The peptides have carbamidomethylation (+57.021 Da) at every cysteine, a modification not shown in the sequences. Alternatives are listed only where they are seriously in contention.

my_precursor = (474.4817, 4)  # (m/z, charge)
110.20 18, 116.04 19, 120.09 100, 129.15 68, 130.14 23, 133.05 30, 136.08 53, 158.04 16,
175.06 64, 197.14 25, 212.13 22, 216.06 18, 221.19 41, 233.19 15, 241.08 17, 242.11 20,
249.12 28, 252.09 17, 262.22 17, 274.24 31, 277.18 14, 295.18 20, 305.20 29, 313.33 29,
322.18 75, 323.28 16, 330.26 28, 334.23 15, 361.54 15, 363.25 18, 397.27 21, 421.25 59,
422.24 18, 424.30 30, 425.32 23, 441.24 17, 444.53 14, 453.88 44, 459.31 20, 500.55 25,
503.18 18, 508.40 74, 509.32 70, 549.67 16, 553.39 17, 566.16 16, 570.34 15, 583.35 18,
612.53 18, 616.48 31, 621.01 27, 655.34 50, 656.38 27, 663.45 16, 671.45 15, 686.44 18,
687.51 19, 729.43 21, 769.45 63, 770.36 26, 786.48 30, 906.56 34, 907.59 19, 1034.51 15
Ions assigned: 175.06: y1 | 322.18: y2 | 421.25: y3 | 508.40: y4 | 655.34: y5 | 769.45: y6 | 906.56: y7 | 453.88: y7++ | 1034.51: y8 | 583.35: y9++ | 663.45: y10++ | 566.16: y13+++ | 313.33: b3 | 441.24: b4 | 221.19: b4++ | 570.34: b5 | 621.01: b10++ | 158.04: y1-NH3 | 305.20: y2-NH3 | 295.18: b3-H2O | 424.30: b4-NH3 | 553.39: b5-NH3 | 110.20: Imm-H | 120.09: Imm-F | 422.24: y3 iso1 | 656.38: y5 iso1 | 770.36: y6 iso1 | 907.59: y7 iso1
Putative peptide: KALQECMQHNFSVFR [99%]
PTMs: only the fixed ones; Mass error: -0.1 ppm; Explained intensity: 53%; Bonds covered: 13 of 14; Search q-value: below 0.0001; Taxon: Escherichia coli

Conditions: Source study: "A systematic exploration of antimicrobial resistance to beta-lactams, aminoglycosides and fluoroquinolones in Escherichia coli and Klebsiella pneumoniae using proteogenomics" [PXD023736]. organism=Escherichia coli. The sample: material: cell pellet; medium: Mueller-Hinton II broth; time: overnight culture. Digestion was done with trypsin. MS/MS on Orbitrap Fusion Lumos, fragmentation by HCD. Low-resolution MS/MS; allow 0.5 m/z on fragment masses.